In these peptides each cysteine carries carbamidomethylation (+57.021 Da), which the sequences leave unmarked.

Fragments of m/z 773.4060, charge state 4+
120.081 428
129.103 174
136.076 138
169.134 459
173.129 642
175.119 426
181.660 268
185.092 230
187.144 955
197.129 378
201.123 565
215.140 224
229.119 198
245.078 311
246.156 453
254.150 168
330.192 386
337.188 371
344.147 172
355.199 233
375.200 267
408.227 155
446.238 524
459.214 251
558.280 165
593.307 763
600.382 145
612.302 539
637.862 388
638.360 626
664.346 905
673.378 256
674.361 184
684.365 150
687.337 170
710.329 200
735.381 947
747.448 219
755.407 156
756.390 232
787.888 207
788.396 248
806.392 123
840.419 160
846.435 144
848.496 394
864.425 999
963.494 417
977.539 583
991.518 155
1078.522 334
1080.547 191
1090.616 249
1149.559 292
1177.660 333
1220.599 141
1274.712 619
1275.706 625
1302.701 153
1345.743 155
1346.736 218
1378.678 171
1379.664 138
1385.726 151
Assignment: TIDEVFTGKPLTTIPVGTAADVEAAFAEAR
Reliability: firm, 99%
Mods: none
Elemental formula: C138H220N34O46
Calculated mass: 3089.5921 Da
Backbone bonds with an ion: 19 of 29
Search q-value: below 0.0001
Species: Mycobacterium tuberculosis
Measured neutral mass: 3089.595 Da
Annotated peaks:
y(8)	864.43
a(2)	187.14
y(7)	735.38
y(6)	664.35
y(5)	593.31
a(12) M+1	1275.71
a(12)	1274.71
internal ID-CO	201.12
y(4)	446.24
y(2)	246.16
Imm-F	120.08
y(1)	175.12
y(9)	963.49
b(2)-H2O	197.13
y(10)	1078.52
internal DE	245.08
y(11)	1149.56
y(3)	375.20
b(4)	459.21
internal PVGT	355.20
b(2)	215.14
internal ID	229.12
internal DEV	344.15
y(14)	1378.68
b(6)-H2O	687.34
internal PVG	254.15
b(5)	558.28
b(9)	991.52
b(12)	1302.70
b(13)-H2O	1385.73
y(12)	1220.60
b(7)	806.39

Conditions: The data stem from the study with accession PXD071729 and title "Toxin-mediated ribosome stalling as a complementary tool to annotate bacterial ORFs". Organism of origin: Mycobacterium tuberculosis H37Rv. Proteins were subjected to digestion with trypsin. MS/MS acquired on Orbitrap Eclipse.